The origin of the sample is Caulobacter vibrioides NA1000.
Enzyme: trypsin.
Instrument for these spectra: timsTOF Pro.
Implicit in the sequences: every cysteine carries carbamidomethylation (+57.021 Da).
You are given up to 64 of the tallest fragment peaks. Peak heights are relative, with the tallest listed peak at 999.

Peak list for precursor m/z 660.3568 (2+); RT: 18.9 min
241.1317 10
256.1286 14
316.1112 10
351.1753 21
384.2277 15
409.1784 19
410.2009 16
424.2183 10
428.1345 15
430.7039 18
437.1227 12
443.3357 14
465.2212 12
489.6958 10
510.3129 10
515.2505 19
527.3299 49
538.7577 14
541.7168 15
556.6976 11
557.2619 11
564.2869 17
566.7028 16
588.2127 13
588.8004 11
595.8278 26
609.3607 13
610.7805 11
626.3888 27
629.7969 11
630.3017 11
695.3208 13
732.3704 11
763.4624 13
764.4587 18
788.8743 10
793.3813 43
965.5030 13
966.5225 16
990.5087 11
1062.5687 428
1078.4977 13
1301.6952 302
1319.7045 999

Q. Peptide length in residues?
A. Its length is 12 residues.

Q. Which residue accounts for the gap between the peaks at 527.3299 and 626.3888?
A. Subtraction gives 99.0589, which matches the residue mass of valine (V) (99.0684).

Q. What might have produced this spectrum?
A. EKPSDHVPVVGR
Probability: 99%

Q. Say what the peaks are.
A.
- 424.22: b4-H2O
- 510.31: y5-NH3
- 527.33: y5
- 557.26: b5
- 564.29: b11-H2O(2+)
- 595.83: y11(2+)
- 609.36: y6-NH3
- 626.39: y6
- 763.46: y7
- 793.38: b7
- 965.50: y9
- 1062.57: y10
- 1319.70: parent

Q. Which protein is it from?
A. Exodeoxyribonuclease III (CCNA_02090, A0A0H3C856), residues 248 to 259.

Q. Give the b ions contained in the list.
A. b5 and b7.

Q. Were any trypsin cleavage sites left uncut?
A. Missed sites: 0.

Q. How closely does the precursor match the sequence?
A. Theoretical m/z 660.3570; mass error -0.2 ppm.